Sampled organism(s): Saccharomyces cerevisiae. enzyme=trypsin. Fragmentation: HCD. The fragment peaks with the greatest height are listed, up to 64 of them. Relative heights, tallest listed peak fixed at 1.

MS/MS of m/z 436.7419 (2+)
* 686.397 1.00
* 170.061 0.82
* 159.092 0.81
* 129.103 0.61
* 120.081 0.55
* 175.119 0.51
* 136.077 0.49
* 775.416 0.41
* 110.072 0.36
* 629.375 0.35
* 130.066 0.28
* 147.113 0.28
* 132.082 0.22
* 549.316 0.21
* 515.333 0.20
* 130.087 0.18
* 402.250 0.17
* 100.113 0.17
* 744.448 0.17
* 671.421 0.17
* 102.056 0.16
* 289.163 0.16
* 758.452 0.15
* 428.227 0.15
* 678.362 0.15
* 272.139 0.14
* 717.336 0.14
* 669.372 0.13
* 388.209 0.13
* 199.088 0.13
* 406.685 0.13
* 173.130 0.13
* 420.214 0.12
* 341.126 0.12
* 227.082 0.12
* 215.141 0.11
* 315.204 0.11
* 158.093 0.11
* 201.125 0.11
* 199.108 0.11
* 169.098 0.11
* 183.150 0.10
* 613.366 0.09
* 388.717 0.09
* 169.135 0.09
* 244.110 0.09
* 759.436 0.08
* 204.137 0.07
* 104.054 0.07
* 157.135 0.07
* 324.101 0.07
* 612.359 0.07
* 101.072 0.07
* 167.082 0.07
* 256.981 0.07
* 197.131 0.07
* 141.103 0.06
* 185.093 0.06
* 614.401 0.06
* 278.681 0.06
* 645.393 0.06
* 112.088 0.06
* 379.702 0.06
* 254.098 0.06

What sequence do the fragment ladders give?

Precursor at m/z 436.7419 and 2+, hence neutral mass 871.469 Da.

y ions, from the C-terminus, starting at water plus a proton (19.018):
y1 175.119: +156.101 = R
y2 289.163: +114.044 = N
y3 402.250: +113.087 = L/I
y4 515.333: +113.083 = L/I
y5 629.375: +114.042 = N
y6 686.397: +57.022 = G
Last y ion to MH+: 186.08 = W

Matched peptide: WGNLINR. Calculated mass: 871.466 Da. Note that the steps do not separate L from I.

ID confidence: very high
Matched peaks: 112.088 immonium R-17 | 158.093 y1-17 | 159.092 immonium W | 175.119 y1 | 244.110 b2 | 272.139 y2-17 | 289.163 y2 | 341.126 b3-17 | 402.250 y3 | 428.227 parent-17^2+ | 515.333 y4 | 629.375 y5 | 669.372 y6-17 | 686.397 y6